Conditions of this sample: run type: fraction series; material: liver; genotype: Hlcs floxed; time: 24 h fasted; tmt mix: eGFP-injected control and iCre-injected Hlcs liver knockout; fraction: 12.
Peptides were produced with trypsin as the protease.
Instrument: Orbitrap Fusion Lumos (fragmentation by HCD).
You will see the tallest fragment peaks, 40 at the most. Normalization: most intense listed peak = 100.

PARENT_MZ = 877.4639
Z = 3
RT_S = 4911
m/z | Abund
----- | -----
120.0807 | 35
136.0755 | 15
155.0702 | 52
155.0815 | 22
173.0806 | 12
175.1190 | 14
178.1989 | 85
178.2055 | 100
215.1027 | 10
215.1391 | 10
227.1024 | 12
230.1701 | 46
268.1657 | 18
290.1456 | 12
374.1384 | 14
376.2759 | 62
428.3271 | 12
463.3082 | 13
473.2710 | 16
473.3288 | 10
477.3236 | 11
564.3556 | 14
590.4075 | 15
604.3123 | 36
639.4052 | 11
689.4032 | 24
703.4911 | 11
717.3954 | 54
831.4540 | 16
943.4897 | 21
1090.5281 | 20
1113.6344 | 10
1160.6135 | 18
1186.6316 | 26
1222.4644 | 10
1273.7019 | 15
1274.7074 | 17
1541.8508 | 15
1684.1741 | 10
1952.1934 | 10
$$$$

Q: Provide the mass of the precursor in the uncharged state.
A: In daltons, 2629.370, from (m/z − 1.00728) × 3.

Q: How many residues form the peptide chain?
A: It has 21 residues.

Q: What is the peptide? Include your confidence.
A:
  (+229.16)-GWMLPEM(+15.99)PGLITDILLSLDDR (0.99)

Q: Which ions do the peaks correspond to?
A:
ion	m/z
y1	175.1190
tag ion	230.1701
int(PGL)	268.1657
y2	290.1456
int(PEM(+15.99))	374.1384
b2	473.2710
b3	604.3123
a4	689.4032
b4	717.3954
y7	831.4540
b6	943.4897
b7	1090.5281
y10	1160.6135
y11	1273.7019
y11 iso1	1274.7074

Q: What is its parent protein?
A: Selenium-binding protein 2 (Selenbp2, Q63836), residues 300 to 320; it is shared, with other genes numbering 1.